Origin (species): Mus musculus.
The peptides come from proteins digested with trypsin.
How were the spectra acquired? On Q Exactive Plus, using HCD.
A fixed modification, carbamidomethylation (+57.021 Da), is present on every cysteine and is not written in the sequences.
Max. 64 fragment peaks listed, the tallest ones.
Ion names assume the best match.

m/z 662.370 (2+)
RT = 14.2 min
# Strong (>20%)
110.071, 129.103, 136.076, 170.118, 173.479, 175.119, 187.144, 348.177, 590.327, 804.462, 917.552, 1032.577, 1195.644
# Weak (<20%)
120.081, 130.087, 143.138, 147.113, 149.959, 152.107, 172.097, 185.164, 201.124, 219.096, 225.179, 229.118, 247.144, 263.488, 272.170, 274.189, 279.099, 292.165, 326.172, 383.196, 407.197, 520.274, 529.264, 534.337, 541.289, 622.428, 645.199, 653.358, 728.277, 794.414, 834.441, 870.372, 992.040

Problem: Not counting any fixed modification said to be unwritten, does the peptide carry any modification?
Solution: Yes, modified as follows: hydroxyisobutyrylation on K5.

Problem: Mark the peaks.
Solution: immonium Y 136.076 | y1 175.119 | int TV 201.124 | int DL 229.118 | int YD 279.099 | b2 292.165 | b3 407.197 | b4 520.274 | y6 590.327 | p-H2O 2+ 653.358 | y7 804.462 | y8 917.552 | y9 1032.577 | y10 1195.644

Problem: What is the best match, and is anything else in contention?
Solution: KYDLK[hydroxyisobutyryl]GSTVAR
Confidence: probable

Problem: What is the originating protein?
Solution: Phosphatidylinositol 5-phosphate 4-kinase type-2 alpha (Pip4k2a, O70172), residues 209 to 219; it is shared, with other genes numbering 1.

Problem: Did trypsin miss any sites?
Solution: After K1; 1 in total.

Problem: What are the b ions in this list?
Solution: b2, b3 and b4.

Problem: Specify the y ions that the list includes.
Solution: y1, y6, y7, y8, y9 and y10.